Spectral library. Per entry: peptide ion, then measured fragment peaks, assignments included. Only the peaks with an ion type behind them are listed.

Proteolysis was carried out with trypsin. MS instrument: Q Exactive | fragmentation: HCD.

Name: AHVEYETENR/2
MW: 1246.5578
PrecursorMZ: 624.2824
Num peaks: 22
110.071 7 immonium H
136.075 2 immonium Y
158.091 3 y1-NH3
175.118 9 y1
181.107 13 a2
209.102 100 b2
209.138 2 HV-CO internal
237.133 4 HV internal
272.132 2 y2-NH3
289.160 9 y2
308.170 33 b3
437.213 9 b4
519.250 7 y4
579.759 2 y9-H2O++
588.764 21 y9++
600.268 3 b5
648.288 7 y5
729.314 2 b6
811.353 19 y6
922.384 3 y7-H2O
940.394 45 y7
1039.462 64 y8
Reliability: 99%